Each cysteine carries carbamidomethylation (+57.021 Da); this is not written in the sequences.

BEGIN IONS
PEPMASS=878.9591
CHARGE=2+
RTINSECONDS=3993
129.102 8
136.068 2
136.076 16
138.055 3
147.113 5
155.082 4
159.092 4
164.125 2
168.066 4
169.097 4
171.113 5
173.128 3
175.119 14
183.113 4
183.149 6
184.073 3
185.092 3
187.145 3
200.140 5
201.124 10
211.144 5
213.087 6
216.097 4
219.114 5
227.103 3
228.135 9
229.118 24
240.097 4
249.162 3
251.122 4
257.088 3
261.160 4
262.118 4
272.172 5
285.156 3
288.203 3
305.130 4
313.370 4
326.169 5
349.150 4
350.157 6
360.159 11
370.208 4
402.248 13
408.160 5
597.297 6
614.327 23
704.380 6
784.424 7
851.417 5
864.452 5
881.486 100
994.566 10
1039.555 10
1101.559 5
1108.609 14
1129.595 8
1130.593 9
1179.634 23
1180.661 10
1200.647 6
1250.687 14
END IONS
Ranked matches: {"VEMFAANLPGLPDNIR": "very high"}
Modifications: none
Precursor mass error: +3.3 ppm
Cleavages seen: 12 of 15
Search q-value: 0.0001
Neutral mass: 1755.904 Da
Fragment ions: 175.119 [y1], 288.203 [y2], 402.248 [y3], 614.327 [y5], 784.424 [y7], 881.486 [y8], 994.566 [y9], 1108.609 [y10], 1179.634 [y11], 1250.687 [y12], 229.118 [b2], 360.159 [b3], 597.297 [y5-NH3], 864.452 [y8-NH3], 201.124 [a2], 155.082 [internal PG], 171.113 [internal GL], 183.149 [internal LP-CO], 185.092 [internal PD-CO], 200.140 [internal NL-CO], 211.144 [internal LP], 213.087 [internal PD], 219.114 [internal FA], 228.135 [internal NL], 326.169 [internal LPD], 370.208 [internal AANL], 408.160 [internal EMF]

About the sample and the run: Proteins were digested with trypsin. Acquired with HCD fragmentation.